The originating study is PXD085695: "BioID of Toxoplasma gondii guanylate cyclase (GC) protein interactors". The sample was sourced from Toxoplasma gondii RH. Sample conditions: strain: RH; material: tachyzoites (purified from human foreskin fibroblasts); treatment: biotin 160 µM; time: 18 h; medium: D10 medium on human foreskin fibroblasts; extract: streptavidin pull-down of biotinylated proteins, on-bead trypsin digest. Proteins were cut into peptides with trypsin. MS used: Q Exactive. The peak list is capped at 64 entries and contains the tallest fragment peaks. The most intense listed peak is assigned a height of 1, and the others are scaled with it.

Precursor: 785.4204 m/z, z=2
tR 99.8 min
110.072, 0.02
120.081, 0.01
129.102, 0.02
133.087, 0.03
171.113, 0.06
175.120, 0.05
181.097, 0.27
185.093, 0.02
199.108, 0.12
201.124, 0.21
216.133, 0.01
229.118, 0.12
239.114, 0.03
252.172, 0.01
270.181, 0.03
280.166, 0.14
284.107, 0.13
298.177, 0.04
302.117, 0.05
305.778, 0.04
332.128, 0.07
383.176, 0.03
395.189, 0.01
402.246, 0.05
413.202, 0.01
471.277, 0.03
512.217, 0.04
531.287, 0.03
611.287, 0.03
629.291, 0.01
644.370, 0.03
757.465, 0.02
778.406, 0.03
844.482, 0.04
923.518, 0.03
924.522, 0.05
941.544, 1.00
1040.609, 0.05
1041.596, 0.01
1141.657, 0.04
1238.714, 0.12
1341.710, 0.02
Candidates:
1. DLCPTVPSLIELNR, 99%
Modified residues: none
Chemical formula: C68H116N18O22S
Share of listed intensity explained: 90%
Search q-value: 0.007
Observed mass: 1568.826 Da
Residues the ladder does not order: D1-L2, L12-N13
Labelled peaks:
mz,ion
941.54,y8+
181.10,internal PT-H2O
201.12,a2+
280.17,internal PTV-H2O
284.11,internal CPT-H2O
229.12,b2+
199.11,internal PT
1238.71,y11+
332.13,b3+
171.11,internal PT-CO
1040.61,y9+
302.12,internal CPT
175.12,y1+
402.25,y3+
924.52,y8-NH3+
844.48,y7+
1141.66,y10+
512.22,b5-H2O+
298.18,internal PTV
531.29,y4+
611.29,b6-H2O+
644.37,y5+
923.52,y8-H2O+
471.28,y8++
1341.71,y12+
757.47,y6+
185.09,internal PS
629.29,b6+